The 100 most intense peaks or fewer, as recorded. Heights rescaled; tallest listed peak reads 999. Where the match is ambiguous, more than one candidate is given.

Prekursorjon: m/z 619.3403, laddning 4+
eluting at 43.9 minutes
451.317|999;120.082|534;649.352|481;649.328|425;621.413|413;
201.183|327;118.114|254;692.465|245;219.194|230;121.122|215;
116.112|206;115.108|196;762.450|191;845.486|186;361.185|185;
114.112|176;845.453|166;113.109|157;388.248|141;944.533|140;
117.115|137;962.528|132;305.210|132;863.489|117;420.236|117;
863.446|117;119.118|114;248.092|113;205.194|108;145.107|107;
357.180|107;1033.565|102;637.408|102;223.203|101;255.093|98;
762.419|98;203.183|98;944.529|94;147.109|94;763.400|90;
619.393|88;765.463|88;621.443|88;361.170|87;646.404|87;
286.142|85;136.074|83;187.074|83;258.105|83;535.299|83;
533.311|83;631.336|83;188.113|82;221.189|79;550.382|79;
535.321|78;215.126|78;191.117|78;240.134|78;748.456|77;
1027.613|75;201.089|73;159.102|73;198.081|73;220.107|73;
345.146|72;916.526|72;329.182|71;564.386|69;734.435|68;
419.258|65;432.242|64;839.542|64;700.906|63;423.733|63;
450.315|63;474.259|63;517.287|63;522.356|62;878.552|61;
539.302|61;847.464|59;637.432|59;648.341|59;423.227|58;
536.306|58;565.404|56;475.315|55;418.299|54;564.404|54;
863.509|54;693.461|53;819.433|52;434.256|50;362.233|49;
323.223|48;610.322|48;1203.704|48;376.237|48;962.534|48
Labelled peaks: y1+ = 451.317, y2+ = 564.404, y3+ = 621.413, y4+ = 692.465, y5+ = 839.542, y7+ = 1027.613, b2+ = 535.299, b3+ = 649.352, b4+ = 762.419, b5+ = 863.489, b6+ = 962.534, b7+ = 1033.565, b2-H2O+ = 517.287, b3-H2O+ = 631.336, b5-H2O+ = 845.453, b6-H2O+ = 944.533, a4+ = 734.435, internal EGV = 286.142, internal NLT = 329.182, internal ENL = 357.180, tag reporter = 113.109, tag reporter = 114.112, tag reporter = 115.108, tag reporter = 116.112, tag reporter = 117.115, tag reporter = 118.114, tag reporter = 119.118, tag reporter = 121.122, b2+ M+1 = 536.306
Best candidate: [iTRAQ8plex]-TENLTVAEGVESTFAGLK[iTRAQ8plex] (99%)
Modifications: an iTRAQ 8-plex tag on the N-terminus and an iTRAQ 8-plex tag on K18
Chemical formula: C95[13C]14H180N26[15N]2O36
Error: -8.3 ppm
Share of listed intensity explained: 42%
Protein: Eukaryotic translation initiation factor 2 subunit beta (Ahy_B01g051586, A0A445AMK2)
Residues: 46-63
Species: Arachis hypogaea
Neutral mass: 2473.332 Da
Residues the ladder does not order: T1-E2, E8-E11, S12-T13

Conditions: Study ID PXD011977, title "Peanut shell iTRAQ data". The sample was prepared from Arachis hypogaea. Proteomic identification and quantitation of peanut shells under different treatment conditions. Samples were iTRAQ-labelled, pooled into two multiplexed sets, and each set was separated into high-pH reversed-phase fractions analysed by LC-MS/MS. The sample: run type: fraction series; material: shell; extract: high-pH reversed-phase peptide fraction; itraq channels: mixed treatment conditions. Enzymatic digestion was performed using trypsin. Instrument | TripleTOF 5600.